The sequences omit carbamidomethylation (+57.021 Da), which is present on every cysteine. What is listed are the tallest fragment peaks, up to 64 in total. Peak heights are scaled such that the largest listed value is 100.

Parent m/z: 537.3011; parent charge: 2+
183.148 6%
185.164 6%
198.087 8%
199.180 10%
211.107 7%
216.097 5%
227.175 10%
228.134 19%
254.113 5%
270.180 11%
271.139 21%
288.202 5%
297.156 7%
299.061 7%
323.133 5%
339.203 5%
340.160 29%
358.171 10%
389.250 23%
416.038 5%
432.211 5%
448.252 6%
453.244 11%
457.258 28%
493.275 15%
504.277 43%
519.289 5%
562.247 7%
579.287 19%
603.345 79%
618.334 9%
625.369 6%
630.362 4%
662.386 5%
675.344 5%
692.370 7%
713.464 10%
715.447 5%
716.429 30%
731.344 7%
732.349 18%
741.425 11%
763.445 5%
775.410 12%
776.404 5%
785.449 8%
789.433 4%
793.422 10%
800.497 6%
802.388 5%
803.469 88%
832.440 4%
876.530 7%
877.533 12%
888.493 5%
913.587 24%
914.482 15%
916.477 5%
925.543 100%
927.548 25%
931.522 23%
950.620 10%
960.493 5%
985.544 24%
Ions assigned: 198.087 = internal QS-H2O | 216.097 = internal QS | 254.113 = b2-NH3 | 271.139 = b2 | 288.202 = y2 | 340.160 = b3-H2O | 358.171 = b3 | 389.250 = y3 | 453.244 = b4-H2O | 457.258 = y8-H2O++ | 504.277 = y4 | 603.345 = y5 | 716.429 = y6 | 785.449 = y7-H2O | 931.522 = y8
Candidate sequences:
1. [Carbamyl]-VQSLVDTIR 0.99
Modifications: carbamylation on the N-terminus | Formula: C45H80N14O16 | Mass error: -0.0 ppm | Explained intensity: 35% | Bond coverage: 7 of 8 | Source protein: Sulfiredoxin-1 (SRXN1, Q9BYN0) | Precursor neutral mass: 1072.588 Da

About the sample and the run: Sample organism: Homo sapiens. Conditions of this sample: strain: BT-474; material: cultured breast cancer cells; extract: full proteome, hydrophilic strong anion exchange fractionation; fraction: 5. The peptides result from digestion with trypsin. How were the ions fragmented? By HCD.